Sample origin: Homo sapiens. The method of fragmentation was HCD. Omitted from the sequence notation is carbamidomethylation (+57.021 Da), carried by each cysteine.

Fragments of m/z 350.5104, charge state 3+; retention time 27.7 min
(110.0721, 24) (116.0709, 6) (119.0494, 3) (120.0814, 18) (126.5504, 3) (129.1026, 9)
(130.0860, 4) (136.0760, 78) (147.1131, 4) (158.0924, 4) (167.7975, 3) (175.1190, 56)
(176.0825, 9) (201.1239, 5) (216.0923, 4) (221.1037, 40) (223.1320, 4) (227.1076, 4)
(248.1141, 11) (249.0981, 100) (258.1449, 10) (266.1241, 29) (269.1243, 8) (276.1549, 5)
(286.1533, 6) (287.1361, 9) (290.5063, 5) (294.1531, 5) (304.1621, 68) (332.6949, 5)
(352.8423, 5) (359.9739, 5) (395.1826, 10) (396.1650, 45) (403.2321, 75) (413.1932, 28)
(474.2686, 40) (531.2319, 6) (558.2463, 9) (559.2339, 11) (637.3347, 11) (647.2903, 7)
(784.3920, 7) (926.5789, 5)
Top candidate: QHFYAVER - 99%
Elemental formula: C48H68N14O13
Monoisotopic mass: 1048.5090 Da
Error: +0.3 ppm
Share of listed intensity explained: 80%
Source protein: Thyroid receptor-interacting protein 6 (TRIP6, Q15654)
Organism: Homo sapiens
Neutral mass: 1048.509 Da
Order not fixed by the main ion series: Q1-H2
Annotation: 249.10 b2-NH3+; 136.08 imm(Y); 403.23 y3+; 304.16 y2+; 175.12 y1+; 396.17 b3-NH3+; 474.27 y4+; 266.12 b2+; 413.19 b3+; 110.07 imm(H); 120.08 imm(F); 248.11 b2-H2O+; 637.33 y5+; 559.23 b4-NH3+; 395.18 b3-H2O+; 287.14 y2-NH3+; 558.25 b4-H2O+; 647.29 b5+; 784.39 y6+; 286.15 y2-H2O+; 158.09 y1-NH3+